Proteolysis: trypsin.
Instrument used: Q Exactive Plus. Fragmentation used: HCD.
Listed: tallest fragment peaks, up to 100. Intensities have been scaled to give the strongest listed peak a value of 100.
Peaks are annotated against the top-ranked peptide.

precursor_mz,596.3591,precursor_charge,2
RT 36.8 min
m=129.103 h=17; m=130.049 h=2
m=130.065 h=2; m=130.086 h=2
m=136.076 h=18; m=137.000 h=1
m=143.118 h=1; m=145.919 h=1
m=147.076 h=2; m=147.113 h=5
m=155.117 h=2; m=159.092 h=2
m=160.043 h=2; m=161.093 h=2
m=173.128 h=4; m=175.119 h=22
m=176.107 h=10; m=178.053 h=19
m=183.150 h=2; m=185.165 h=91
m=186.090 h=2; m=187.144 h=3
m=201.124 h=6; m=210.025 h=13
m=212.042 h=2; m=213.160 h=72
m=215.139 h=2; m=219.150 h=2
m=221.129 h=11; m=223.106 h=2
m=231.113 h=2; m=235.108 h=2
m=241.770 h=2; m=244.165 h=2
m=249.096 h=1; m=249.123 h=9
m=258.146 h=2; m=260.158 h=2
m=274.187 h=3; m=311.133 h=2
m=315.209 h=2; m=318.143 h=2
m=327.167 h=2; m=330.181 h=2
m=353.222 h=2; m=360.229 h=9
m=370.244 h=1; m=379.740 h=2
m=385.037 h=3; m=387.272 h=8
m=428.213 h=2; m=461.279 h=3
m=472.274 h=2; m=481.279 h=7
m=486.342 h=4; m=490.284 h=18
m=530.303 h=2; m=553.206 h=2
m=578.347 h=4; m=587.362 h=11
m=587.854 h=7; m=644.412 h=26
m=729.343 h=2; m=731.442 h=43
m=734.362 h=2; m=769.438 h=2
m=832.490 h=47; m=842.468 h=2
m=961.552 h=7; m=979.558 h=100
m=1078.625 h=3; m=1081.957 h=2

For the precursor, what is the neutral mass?
Mass (neutral) 1190.704 Da, computed as (m/z − 1.00728) × 2.

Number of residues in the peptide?
Number of residues: 11.

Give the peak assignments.
TV-CO internal = 173.128, y1 = 175.119, a2 = 185.165, TV internal = 201.124, b2 = 213.160, FT-CO internal = 221.129, FT-H2O internal = 231.113, FT internal = 249.123, GTV internal = 258.146, y2 = 274.187, b3 = 360.229, y3-NH3 = 370.244, y3 = 387.272, b4 = 461.279, y9-H2O²⁺ = 481.279, y4 = 486.342, y9²⁺ = 490.284, b5-H2O = 530.303, y6 = 644.412, y7 = 731.442, y8 = 832.490, y9-H2O = 961.552, y9 = 979.558, y10 = 1078.625

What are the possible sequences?
- IVFTSGTVLVR (confident, 99%)